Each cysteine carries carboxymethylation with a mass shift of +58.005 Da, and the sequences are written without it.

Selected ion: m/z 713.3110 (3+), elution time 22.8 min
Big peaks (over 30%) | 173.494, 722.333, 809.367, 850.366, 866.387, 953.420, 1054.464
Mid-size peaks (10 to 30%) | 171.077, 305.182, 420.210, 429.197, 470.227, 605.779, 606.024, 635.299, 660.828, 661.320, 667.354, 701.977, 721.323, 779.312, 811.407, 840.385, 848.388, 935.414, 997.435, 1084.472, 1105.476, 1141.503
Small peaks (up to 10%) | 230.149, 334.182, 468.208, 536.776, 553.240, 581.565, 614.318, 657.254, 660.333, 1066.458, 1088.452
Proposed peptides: {"TKSCSGVEFSTSGSSNTDTGK": 0.99}
PTMs: only the fixed ones; Mass error: -0.3 ppm; Backbone bonds with an ion: 12 of 20; Observed mass: 2136.911 Da
Labelled peaks: [(866.39, "y9"), (953.42, "y10"), (850.37, "b8"), (1054.46, "y11"), (722.33, "y7"), (809.37, "y8"), (997.44, "b9"), (721.32, "b7"), (1141.50, "y12"), (635.30, "y6"), (305.18, "y3"), (935.41, "y10-H2O"), (1084.47, "b10"), (420.21, "y4"), (848.39, "y9-H2O"), (1066.46, "b10-H2O"), (468.21, "y10-H2O++"), (230.15, "b2")]

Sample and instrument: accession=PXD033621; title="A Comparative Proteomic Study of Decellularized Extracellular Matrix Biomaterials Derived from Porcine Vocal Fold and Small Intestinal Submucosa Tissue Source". The sample comes from Sus scrofa. Conditions of this sample: material: vocal fold; treatment: native (not decellularized). Peptides were produced with trypsin as the protease. What were the spectra measured on? Orbitrap Fusion.